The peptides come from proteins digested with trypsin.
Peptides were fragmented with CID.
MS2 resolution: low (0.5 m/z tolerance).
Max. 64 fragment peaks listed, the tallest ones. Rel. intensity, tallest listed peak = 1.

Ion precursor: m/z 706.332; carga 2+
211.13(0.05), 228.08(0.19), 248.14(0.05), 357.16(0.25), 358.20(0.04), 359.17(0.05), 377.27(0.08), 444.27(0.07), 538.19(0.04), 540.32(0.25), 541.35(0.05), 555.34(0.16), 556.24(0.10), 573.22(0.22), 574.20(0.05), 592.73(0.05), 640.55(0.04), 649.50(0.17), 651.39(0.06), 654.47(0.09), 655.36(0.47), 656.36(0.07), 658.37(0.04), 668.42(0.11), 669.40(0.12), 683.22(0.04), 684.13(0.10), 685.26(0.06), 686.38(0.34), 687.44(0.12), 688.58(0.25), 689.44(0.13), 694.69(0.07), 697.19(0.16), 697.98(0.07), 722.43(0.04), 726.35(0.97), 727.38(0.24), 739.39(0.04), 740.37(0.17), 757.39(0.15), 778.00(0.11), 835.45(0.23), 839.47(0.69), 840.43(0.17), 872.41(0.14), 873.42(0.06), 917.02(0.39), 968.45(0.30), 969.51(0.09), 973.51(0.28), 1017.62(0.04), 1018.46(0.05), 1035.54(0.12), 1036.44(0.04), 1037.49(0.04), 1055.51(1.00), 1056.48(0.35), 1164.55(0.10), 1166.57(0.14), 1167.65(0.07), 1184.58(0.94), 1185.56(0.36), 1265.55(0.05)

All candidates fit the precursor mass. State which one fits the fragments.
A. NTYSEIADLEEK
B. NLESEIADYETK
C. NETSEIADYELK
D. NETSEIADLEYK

Option B.

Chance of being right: 0.99
Fragment matches: [(211.13, "b2-NH3"), (228.08, "b2"), (248.14, "y2"), (357.16, "b3"), (358.20, "b3 13C"), (359.17, "y3-H2O"), (377.27, "y3"), (444.27, "b4"), (540.32, "y4"), (541.35, "y4 13C"), (555.34, "b5-H2O"), (573.22, "b5"), (574.20, "b5 13C"), (592.73, "y10++"), (649.50, "y11++"), (655.36, "y5"), (656.36, "y5 13C"), (658.37, "a6"), (668.42, "b6-H2O"), (669.40, "b6-NH3"), (686.38, "b6"), (687.44, "b6 13C"), (697.19, "precursor-H2O++"), (726.35, "y6"), (727.38, "y6 13C"), (739.39, "b7-H2O"), (740.37, "b7-NH3"), (757.39, "b7"), (839.47, "y7"), (840.43, "y7 13C"), (872.41, "b8"), (873.42, "b8 13C"), (968.45, "y8"), (969.51, "y8 13C"), (1018.46, "b9-NH3"), (1035.54, "b9"), (1036.44, "b9 13C"), (1037.49, "y9-H2O"), (1055.51, "y9"), (1056.48, "y9 13C"), (1164.55, "b10"), (1166.57, "y10-H2O"), (1167.65, "y10-H2O 13C"), (1184.58, "y10"), (1185.56, "y10 13C"), (1265.55, "b11")]